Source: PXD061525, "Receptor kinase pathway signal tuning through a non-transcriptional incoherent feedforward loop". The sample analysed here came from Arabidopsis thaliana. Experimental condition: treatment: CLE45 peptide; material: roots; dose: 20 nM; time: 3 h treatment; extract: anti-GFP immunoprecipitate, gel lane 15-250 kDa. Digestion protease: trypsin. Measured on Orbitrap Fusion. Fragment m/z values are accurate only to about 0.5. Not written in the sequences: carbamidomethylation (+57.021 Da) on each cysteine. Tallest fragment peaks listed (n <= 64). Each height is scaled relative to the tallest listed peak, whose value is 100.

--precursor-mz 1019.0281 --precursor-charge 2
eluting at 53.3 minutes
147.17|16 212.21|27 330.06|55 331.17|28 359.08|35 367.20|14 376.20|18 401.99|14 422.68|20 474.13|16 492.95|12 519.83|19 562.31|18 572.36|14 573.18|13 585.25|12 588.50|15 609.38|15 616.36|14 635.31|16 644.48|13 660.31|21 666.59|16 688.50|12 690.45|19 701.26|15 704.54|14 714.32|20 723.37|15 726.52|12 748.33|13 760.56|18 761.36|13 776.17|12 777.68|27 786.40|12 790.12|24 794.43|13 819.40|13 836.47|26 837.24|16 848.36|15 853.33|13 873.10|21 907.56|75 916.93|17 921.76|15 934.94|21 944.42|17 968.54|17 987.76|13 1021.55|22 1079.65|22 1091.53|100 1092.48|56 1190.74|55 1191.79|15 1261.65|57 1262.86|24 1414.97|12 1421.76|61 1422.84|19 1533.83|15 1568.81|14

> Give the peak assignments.
147.17: y1 +K; 367.20: y3 +GY; 609.38: y5 +EL; 723.37: y6 +N; 836.47: y7 +L; 907.56: y8 +A; 1091.53: y10 +AL; 1190.74: y11 +V; 1261.65: y12 +A; 1421.76: y13 +C; 1568.81: y14 +F; 616.36: b6; 748.33: a7; 776.17: b7 or y14-18^2+; 819.40: a8 or y7-17; 1092.48: y10 isotope; 1191.79: y11 isotope; 1422.84: y13 isotope

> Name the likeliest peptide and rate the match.
SGIPNFCAVALALNELGYK - very high

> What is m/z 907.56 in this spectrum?
At m/z 907.56 the ion is y8, which denotes the last 8 residues (ALNELGYK), charge 1+.

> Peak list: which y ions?
y1, y3, y5, y6, y7, y8, y10, y11, y12, y13 and y14.

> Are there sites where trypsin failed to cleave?
None were missed.